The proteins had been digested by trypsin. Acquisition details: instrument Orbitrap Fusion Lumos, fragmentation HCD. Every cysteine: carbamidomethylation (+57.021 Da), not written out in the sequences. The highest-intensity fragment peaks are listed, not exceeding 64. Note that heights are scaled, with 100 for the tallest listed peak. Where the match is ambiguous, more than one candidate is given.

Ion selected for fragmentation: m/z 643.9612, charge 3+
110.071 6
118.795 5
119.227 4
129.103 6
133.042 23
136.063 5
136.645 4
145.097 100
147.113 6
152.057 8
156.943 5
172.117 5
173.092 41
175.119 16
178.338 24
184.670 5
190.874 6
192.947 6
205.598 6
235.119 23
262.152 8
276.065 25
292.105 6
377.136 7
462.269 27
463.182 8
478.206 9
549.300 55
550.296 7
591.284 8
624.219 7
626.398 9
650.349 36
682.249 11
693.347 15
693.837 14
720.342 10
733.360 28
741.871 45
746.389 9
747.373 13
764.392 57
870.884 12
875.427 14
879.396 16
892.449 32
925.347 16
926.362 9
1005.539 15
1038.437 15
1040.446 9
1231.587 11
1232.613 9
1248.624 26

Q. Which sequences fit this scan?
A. TACDPHNELQNTSSLSR
Chance of being right: 0.99

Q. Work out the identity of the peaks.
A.
m/z 175.119: y1
m/z 262.152: y2
m/z 462.269: y4
m/z 549.300: y5
m/z 650.349: y6
m/z 764.392: y7
m/z 892.449: y8
m/z 1005.539: y9
m/z 1248.624: y11
m/z 693.347: y12(2+)
m/z 741.871: y13(2+)
m/z 879.396: y15(2+)
m/z 173.092: b2
m/z 925.347: b8
m/z 463.182: b8(2+)
m/z 1038.437: b9
m/z 746.389: y7-H2O
m/z 747.373: y7-NH3
m/z 875.427: y8-NH3
m/z 1231.587: y11-NH3
m/z 733.360: y13-NH3(2+)
m/z 870.884: y15-NH3(2+)
m/z 145.097: a2
m/z 235.119: int PH
m/z 276.065: int CD
m/z 478.206: int PHNE
m/z 110.071: H immonium
m/z 133.042: C(cam) immonium

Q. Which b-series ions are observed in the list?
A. b2, b8 and b9.